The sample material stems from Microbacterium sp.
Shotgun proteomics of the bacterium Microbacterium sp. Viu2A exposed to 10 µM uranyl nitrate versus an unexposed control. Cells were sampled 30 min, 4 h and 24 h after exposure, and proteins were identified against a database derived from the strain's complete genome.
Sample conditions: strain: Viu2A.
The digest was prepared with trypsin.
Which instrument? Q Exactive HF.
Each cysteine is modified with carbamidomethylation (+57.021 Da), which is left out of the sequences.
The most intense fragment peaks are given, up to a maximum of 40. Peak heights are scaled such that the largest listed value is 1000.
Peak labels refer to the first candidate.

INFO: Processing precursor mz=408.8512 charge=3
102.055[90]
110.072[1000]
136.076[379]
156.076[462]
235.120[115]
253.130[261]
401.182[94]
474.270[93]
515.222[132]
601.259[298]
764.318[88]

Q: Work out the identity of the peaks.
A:
* 156.076 = y1 +H
* 253.130 = y2 +P
* 401.182 = b3 +RDE
* 601.259 = b5 +AE
* 764.318 = b6 +Y
* 235.120 = y2-H2O
* 102.055 = imm(E)
* 110.072 = imm(H)
* 136.076 = imm(Y)

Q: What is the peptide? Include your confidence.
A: RDEAEYHAPH, probability 0.99

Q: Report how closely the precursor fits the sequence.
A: Expected m/z 408.8513; deviation -0.1 ppm.